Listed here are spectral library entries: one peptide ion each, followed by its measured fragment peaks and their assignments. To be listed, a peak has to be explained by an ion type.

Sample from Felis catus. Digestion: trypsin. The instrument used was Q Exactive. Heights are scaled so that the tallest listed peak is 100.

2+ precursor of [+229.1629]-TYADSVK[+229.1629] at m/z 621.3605
136.075 (13) "imm. Y"
230.169 (100) "tag ion"
303.223 (9) "a1"
331.218 (19) "b1"
376.275 (47) "y1"
466.288 (6) "a2"
475.344 (7) "y2"
494.281 (11) "b2"
537.322 (2) "a3"
562.376 (30) "y3"
565.315 (4) "b3"
612.349 (7) "prec-H2O(2+)"
677.403 (8) "y4"
680.342 (33) "b4"
748.439 (8) "y5"
767.377 (8) "b5"
848.430 (3) "b6-H2O"
911.497 (8) "y6"
Match confidence: secure, 99%

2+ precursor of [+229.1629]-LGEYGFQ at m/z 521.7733
101.071 (6) "imm. Q"
102.055 (6) "imm. E"
120.081 (100) "imm. F"
136.075 (21) "imm. Y"
147.076 (52) "y1"
230.170 (41) "tag ion"
294.145 (6) "y2"
315.258 (8) "a1"
343.254 (16) "b1"
400.276 (8) "b2"
501.321 (11) "a3"
529.317 (39) "b3"
664.386 (10) "a4"
692.380 (18) "b4"
721.401 (6) "a5"
749.401 (34) "b5"
Match confidence: probable, 95%

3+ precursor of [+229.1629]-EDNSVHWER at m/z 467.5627
102.055 (3) "imm. E"
110.071 (100) "imm. H"
112.087 (4) "imm. R-NH3"
158.092 (5) "y1-NH3"
159.091 (9) "imm. W"
175.119 (38) "y1"
230.170 (23) "tag ion"
237.134 (2) "int. VH"
287.134 (3) "y2-NH3"
296.150 (9) "int. HW-CO"
304.161 (11) "y2"
314.153 (23) "y4(2+)"
316.128 (3) "int. WE"
324.142 (10) "int. HW"
331.217 (3) "a1"
359.212 (8) "b1"
446.244 (4) "a2"
461.890 (2) "prec-NH3(3+)"
474.239 (29) "b2"
490.240 (40) "y3"
560.284 (4) "a3"
588.281 (28) "b3"
610.271 (3) "y4-NH3"
627.298 (37) "y4"
647.318 (19) "a4"
657.302 (9) "b4-H2O"
675.313 (31) "b4"
726.366 (4) "y5"
746.386 (7) "a5"
756.370 (2) "b5-H2O"
774.381 (9) "b5"
Match confidence: secure, 99%